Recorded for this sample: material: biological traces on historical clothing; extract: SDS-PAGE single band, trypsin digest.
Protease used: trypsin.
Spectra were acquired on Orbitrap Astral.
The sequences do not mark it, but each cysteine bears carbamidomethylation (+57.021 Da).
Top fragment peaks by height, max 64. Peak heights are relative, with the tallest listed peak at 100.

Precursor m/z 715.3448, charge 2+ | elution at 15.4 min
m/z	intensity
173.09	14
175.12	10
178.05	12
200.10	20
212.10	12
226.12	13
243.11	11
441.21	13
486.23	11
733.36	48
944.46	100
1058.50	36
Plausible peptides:
1. ATAQNPNPGGEAFR 0.90
Elemental formula: C60H92N20O21 | Calculated monoisotopic mass: 1428.6746 Da | Mass error: +0.3 ppm | Explained intensity: 92% | Cleavages seen: 5 of 13 | Measured neutral mass: 1428.675 Da | Order not shown by the fragments: A1-T2, A3-Q4, P6-N7, P8-F13
Interpreted peaks: 173.09 (b2), 175.12 (y1), 200.10 (AQ internal), 212.10 (NP internal), 226.12 (b3-H2O), 243.11 (QN internal), 486.23 (b5), 733.36 (y7), 944.46 (y9), 1058.50 (y10)